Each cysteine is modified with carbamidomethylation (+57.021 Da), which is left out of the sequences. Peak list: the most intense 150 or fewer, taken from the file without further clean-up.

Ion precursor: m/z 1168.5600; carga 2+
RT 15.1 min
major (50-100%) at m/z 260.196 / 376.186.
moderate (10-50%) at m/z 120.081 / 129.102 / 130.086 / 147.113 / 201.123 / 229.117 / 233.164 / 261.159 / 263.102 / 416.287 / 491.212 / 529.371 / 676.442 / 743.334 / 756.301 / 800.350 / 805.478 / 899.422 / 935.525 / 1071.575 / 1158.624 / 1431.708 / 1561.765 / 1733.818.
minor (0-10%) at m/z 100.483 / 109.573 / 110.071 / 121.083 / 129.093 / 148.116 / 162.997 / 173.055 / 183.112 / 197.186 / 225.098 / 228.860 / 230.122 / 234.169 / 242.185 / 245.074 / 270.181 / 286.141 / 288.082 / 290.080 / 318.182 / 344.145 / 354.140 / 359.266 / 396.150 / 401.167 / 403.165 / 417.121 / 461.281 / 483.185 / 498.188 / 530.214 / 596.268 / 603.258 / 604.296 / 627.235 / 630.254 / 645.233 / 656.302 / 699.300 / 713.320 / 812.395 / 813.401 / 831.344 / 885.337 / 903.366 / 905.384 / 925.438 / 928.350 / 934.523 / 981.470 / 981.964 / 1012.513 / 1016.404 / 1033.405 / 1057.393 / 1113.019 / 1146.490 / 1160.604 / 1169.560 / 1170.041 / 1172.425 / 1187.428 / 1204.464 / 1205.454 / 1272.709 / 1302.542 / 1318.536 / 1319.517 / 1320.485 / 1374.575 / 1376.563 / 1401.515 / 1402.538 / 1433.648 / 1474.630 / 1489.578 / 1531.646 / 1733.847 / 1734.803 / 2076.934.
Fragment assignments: y(1) 147.113 | y(2) 260.196 | y(3) 359.266 | y(4) 416.287 | y(5) 529.371 | y(6) 676.442 | y(7) 805.478 | y(8) 934.523 | y(9) 1071.575 | y(10) 1158.624 | y(12) 1431.708 | b(2) 261.159 | b(3) 376.186 | b(5) 604.296 | b(8) 905.384 | b(13) 1531.646 | b(18) 2076.934 | y(1)-H2O 129.102 | y(1)-NH3 130.086 | y(2)-H2O 242.185 | a(2) 233.164 | int. DG 173.055 | int. LS-H2O 183.112 | int. LS 201.123 | int. SH 225.098 | int. DL 229.117 | int. DE 245.074 | int. FD 263.102 | int. LGV 270.181 | int. LDG 286.141 | int. DGD 288.082 | int. EC 290.080 | int. FLG 318.182 | int. DLD 344.145 | int. SHE 354.140 | int. HEE 396.150 | int. DLDG 401.167 | int. ECL 403.165 | int. DGDE 417.121 | int. SHEE 483.185 | int. FDLD 491.212 | Imm-H 110.071 | Imm-F 120.081 | Imm-F iso1 121.083 | y(1) iso1 148.116 | int. DL iso1 230.122 | a(2) iso1 234.169
Sequences that fit:
#1 IFDLDGDECLSHEEFLGVLK - confident, 99%
Modifications: only the fixed ones
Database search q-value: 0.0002
Residues whose order the peaks leave open: I1-F2, L4-D5, G6-E8, C9-L10

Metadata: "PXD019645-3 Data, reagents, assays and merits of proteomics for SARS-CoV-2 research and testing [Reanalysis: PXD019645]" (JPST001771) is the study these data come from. Digest: trypsin. The mass spectrometer used for acquisition was Orbitrap Fusion Lumos.